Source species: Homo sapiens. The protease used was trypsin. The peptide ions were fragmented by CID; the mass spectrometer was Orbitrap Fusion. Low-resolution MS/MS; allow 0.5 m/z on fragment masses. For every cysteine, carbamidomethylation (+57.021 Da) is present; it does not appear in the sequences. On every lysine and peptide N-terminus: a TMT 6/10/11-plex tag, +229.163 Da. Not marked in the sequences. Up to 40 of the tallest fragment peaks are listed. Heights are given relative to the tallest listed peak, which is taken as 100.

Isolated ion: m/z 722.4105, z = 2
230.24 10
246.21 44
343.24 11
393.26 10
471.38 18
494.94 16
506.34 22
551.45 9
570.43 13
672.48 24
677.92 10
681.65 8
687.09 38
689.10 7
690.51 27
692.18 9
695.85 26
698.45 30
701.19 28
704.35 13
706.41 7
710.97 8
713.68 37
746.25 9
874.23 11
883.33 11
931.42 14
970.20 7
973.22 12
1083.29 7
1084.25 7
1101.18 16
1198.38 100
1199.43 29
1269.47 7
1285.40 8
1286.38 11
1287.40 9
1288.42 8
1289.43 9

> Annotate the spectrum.
246.21  y2
343.24  b1
471.38  b2
551.45  y10++
570.43  b3
689.10  y6
698.45  b4
713.68  prec-H2O++
746.25  y7
874.23  y8
883.33  b6
973.22  y9
1198.38  b9
1199.43  b9 iso1
1269.47  b10

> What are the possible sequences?
- LQVQGQSIDAR, probability 99%